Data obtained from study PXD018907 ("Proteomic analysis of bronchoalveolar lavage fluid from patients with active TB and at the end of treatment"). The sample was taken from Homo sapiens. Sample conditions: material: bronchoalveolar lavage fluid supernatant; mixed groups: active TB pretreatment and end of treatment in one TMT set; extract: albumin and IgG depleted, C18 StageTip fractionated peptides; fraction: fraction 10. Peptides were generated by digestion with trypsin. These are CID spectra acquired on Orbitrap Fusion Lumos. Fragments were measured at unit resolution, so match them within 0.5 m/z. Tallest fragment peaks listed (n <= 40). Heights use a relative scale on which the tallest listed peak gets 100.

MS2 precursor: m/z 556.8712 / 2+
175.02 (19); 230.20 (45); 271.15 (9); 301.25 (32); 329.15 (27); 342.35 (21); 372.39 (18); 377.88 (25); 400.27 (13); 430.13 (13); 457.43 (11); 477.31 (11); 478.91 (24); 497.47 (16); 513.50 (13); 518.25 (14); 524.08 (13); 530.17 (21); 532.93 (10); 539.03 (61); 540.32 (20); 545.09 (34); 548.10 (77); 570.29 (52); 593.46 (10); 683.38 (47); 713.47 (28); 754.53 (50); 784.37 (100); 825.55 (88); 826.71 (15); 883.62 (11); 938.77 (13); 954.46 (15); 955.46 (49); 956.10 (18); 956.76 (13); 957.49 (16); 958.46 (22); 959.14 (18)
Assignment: (tmt)-VAGLLAALR (prob. 0.50); (tmt)-VAGILAALR (prob. 0.50)
Neutral mass: 1111.728 Da
Marked peaks (best match): y1 (175.02) | y2-NH3 (271.15) | a1 (301.25) | b1 (329.15) | b2 (400.27) | y4 (430.13) | prec-H2O++ (548.10) | b4 (570.29) | b5 (683.38) | y7 (713.47) | b6 (754.53) | y8 (784.37) | b7 (825.55) | b7 iso1 (826.71)